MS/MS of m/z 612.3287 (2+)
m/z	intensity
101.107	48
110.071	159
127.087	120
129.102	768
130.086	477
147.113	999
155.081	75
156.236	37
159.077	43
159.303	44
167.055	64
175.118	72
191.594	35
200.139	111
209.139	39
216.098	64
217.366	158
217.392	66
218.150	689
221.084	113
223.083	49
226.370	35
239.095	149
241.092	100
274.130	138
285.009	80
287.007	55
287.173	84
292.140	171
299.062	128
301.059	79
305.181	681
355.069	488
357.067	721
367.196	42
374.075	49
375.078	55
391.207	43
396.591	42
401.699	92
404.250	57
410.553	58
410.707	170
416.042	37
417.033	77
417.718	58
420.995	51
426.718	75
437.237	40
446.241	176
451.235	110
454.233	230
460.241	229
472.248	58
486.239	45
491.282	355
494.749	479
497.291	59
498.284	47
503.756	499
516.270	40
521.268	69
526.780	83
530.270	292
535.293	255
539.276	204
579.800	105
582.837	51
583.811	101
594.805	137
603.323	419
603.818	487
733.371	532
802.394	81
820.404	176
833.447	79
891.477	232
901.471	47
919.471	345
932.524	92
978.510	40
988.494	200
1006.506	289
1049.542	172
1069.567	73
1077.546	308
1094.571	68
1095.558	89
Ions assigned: 147.113 -> y(1) +K; 218.150 -> y(2) +A; 305.181 -> y(3) +S; 404.250 -> y(4) +V; 491.282 -> y(5) +S; 833.447 -> y(8) +RAD; 932.524 -> y(9) +V; 1069.567 -> y(10) +H; 535.293 -> y(10)^2+; 583.811 -> y(11)^2+ +P; 155.081 -> b(2) +GP; 292.140 -> b(3) +H; 391.207 -> b(4) +V; 733.371 -> b(7) +RAD; 367.196 -> b(7)^2+; 820.404 -> b(8) +S; 410.707 -> b(8)^2+; 919.471 -> b(9) +V; 460.241 -> b(9)^2+; 1006.506 -> b(10) +S; 503.756 -> b(10)^2+; 1077.546 -> b(11) +A; 539.276 -> b(11)^2+; 129.102 -> y(1)-18; 130.086 -> y(1)-17; 200.139 -> y(2)-18; 287.173 -> y(3)-18; 526.780 -> y(10)-17^2+; 274.130 -> b(3)-18; 802.394 -> b(8)-18; 401.699 -> b(8)-18^2+; 901.471 -> b(9)-18; 451.235 -> b(9)-18^2+; 988.494 -> b(10)-18; 494.749 -> b(10)-18^2+; 530.270 -> b(11)-18^2+; 127.087 -> a(2); 891.477 -> a(9); 978.510 -> a(10); 1049.542 -> a(11); 603.323 -> precursor-18^2+; 603.818 -> precursor-17^2+; 159.077 -> int. SA; 101.107 -> imm. K; 110.071 -> imm. H
Ranking:
1. GPHVRADSVSAK, 0.99
Mods: none; Formula: C51H86N18O17; Calculated monoisotopic mass: 1222.6418 Da; Error: +0.8 ppm; Intensity explained: 72%; From protein: Treacle protein (Tcof1, O08784); Position in protein: 302-313; Species: Mus musculus; Residues the ladder does not order: R5-D7

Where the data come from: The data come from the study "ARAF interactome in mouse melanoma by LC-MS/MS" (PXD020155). Organism of origin: Mus musculus. Experimental condition: strain: NRAS-mutated mouse melanoma cells; material: cultured melanoma cells; medium: HAM F-12 with 10% fetal bovine serum; extract: anti-ARAF immunoprecipitation, on-bead tryptic digest. Peptides were produced with trypsin as the protease. Instrument = Q Exactive HF-X; fragmentation = HCD.